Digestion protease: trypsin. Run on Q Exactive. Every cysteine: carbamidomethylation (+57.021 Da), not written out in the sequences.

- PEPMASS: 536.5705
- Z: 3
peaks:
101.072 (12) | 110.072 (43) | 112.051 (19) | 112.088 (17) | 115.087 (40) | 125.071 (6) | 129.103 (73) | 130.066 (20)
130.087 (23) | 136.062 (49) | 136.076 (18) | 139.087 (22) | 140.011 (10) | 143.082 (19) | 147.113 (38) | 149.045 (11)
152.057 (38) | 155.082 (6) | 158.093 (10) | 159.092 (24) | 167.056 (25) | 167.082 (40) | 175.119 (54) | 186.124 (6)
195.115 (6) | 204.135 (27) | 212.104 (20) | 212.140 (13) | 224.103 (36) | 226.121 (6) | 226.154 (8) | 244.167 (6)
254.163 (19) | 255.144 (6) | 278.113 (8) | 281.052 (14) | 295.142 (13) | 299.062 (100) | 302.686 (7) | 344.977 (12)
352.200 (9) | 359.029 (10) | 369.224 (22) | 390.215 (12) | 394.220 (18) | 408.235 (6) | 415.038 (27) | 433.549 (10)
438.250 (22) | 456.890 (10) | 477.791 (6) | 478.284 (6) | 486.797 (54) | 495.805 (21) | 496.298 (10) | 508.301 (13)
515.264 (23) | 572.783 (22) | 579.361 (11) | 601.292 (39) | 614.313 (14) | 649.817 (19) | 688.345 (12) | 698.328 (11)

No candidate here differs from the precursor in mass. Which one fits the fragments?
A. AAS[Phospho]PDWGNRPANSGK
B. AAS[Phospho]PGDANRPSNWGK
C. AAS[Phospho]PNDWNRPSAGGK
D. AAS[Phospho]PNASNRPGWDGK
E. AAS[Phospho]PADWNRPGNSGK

Choice B (AAS[Phospho]PGDANRPSNWGK).

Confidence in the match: confident, 99%
Fragment ions: imm. R-NH3 at 112.088, a2 at 115.087, b2-H2O at 125.071, y1-H2O at 129.103, y1-NH3 at 130.087, b2 at 143.082, y1 at 147.113, imm. W at 159.092, y2-H2O at 186.124, y2 at 204.135, b3-H3PO4 at 212.104, y3 at 390.215, y12+++ at 433.549, y9++ at 515.264, y10++ at 572.783, y11++ at 601.292, y12++ at 649.817, y6 at 688.345